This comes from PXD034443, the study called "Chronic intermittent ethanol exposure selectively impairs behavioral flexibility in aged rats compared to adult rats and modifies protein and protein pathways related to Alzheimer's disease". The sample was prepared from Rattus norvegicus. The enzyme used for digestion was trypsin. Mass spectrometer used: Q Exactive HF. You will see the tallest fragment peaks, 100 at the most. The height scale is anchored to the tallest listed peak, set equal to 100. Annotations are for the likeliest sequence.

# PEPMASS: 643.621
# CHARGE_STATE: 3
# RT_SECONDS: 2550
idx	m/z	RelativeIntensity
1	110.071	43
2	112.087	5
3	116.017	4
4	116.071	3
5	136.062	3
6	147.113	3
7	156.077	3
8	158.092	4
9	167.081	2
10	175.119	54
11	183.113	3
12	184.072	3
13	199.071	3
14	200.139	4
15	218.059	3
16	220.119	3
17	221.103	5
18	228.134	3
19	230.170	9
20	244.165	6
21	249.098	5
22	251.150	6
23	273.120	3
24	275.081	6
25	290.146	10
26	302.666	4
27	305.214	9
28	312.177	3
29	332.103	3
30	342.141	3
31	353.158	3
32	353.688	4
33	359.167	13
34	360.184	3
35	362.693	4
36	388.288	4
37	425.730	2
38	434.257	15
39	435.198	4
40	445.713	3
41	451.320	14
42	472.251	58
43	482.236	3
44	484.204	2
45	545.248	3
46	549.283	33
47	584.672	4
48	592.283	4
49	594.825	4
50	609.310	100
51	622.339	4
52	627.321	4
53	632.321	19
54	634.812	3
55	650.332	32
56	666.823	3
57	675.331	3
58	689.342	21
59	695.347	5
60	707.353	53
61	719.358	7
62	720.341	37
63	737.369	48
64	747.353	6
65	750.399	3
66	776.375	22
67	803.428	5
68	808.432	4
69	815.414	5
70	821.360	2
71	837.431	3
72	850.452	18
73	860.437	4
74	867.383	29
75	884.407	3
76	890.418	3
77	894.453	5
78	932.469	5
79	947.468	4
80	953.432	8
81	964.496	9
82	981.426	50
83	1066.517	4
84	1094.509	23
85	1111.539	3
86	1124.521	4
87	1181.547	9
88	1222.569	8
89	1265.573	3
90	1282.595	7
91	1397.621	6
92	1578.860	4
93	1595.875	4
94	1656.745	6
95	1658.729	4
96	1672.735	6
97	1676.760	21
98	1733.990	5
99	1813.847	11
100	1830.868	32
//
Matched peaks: {"y_1 +R": 175.119, "y_2 +D": 290.146, "b_1 +(tmtpro)-E": 434.257, "b_2 +D": 549.283, "b_3 +T": 650.332, "b_4 +G": 707.353, "b_5 +C(cam)": 867.383, "b_6 +N": 981.426, "b_7 +L": 1094.509, "b_8 +Q": 1222.569, "y_1-NH3": 158.092, "y_2-NH3": 273.120, "y_3-H3PO4": 359.167, "y_4-H3PO4": 472.251, "y_5-H3PO4": 609.310, "y_6-H3PO4": 737.369, "y_7-H3PO4": 850.452, "y_7-H3PO4^2+": 425.730, "y_8-H3PO4": 964.496, "y_9-H3PO4": 1124.521, "y_10-H3PO4": 1181.547, "y_11-H3PO4": 1282.595, "y_12-H3PO4": 1397.621, "b_3-H2O": 632.321, "b_4-H2O": 689.342, "a_3": 622.339, "a_6": 953.432, "a_7": 1066.517, "int NL-CO": 200.139, "int GC(cam)": 218.059, "int NL": 228.134, "int HI": 251.150, "int C(cam)N": 275.081, "int GC(cam)N": 332.103, "Imm-H": 110.071, "Imm-R-NH3": 112.087, "tag ion": 305.214}
Suggested sequence: (tmtpro)-EDTGC(cam)NLQHIS(ph)DR - firm, 99%
Modifications: a TMTpro tag on the N-terminus, carbamidomethylation on C5 and phosphorylation on S11 | Chemical formula: C68[13C]7H123N22[15N]2O31PS | Monoisotopic mass: 1927.8420 Da | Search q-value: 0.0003 | Protein: Cyclin Y (Ccny, A0A8I5ZU57) | Species: Rattus norvegicus | Order taken from the database: H9-S11